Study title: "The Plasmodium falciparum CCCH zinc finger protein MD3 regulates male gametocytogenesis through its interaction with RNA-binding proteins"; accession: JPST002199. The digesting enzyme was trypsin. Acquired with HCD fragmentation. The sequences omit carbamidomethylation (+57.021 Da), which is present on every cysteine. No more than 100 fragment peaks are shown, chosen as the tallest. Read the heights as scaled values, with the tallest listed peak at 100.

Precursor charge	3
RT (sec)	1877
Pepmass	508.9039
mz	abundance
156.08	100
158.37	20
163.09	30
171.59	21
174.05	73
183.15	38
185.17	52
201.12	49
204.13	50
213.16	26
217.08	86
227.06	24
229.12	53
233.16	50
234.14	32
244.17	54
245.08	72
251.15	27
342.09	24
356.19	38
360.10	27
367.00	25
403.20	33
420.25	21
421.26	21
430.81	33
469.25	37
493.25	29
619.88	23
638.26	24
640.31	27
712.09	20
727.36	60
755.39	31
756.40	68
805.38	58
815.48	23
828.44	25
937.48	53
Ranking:
* IDEDDPLSFHSLH: very high, 99%
Calculated monoisotopic mass: 1523.6892 Da
Error: +0.4 ppm
Share of listed intensity explained: 34%
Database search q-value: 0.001
Observed mass: 1523.690 Da
Specificity: one end was not made by the enzyme
Ions assigned: [(156.08, "y1"), (201.12, "a2"), (229.12, "b2"), (251.15, "y2-H2O"), (342.09, "int(DED-H2O)"), (356.19, "y3"), (360.10, "int(DED)"), (469.25, "y8²⁺"), (493.25, "y4"), (640.31, "y5"), (727.36, "y6"), (937.48, "y8")]